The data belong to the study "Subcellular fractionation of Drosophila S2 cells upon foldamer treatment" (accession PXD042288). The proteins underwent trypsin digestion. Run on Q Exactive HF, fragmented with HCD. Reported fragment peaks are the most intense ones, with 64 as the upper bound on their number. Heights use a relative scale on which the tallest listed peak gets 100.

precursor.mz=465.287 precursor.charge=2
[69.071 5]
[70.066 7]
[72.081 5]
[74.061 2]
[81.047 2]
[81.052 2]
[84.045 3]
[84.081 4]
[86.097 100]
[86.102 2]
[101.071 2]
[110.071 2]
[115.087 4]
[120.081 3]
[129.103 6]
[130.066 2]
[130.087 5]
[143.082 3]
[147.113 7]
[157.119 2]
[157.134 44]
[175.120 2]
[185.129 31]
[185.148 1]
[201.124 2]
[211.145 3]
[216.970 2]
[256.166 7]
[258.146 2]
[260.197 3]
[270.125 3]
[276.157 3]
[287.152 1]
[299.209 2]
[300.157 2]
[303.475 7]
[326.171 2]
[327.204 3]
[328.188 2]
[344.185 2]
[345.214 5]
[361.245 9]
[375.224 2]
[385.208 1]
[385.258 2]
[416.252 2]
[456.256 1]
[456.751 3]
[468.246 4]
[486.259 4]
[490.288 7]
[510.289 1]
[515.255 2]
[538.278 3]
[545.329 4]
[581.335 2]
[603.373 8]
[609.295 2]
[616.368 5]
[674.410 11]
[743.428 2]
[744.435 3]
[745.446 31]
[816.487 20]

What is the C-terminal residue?
Lysine, K.

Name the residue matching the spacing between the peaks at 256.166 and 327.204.
They sit 71.038 apart, and that matches alanine (A) (residue mass 71.037).

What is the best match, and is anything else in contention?
IAAAIETLK (very strong, 99%)

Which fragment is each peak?
y1 (147.11) | y2 (260.20) | y3 (361.25) | y4 (490.29) | y5 (603.37) | y6 (674.41) | y7 (745.45) | y8 (816.49) | b2 (185.13) | b3 (256.17) | b4 (327.20) | y1-H2O (129.10) | y1-NH3 (130.09) | a2 (157.13) | a4 (299.21) | internal-AA-CO (115.09) | internal-AA (143.08) | internal-IET-H2O (326.17) | internal-IET (344.19) | internal-AAIE (385.21) | imm(T) (74.06) | imm(E-H2O) (84.05) | imm(K-NH3) (84.08) | imm(L/I) (86.10)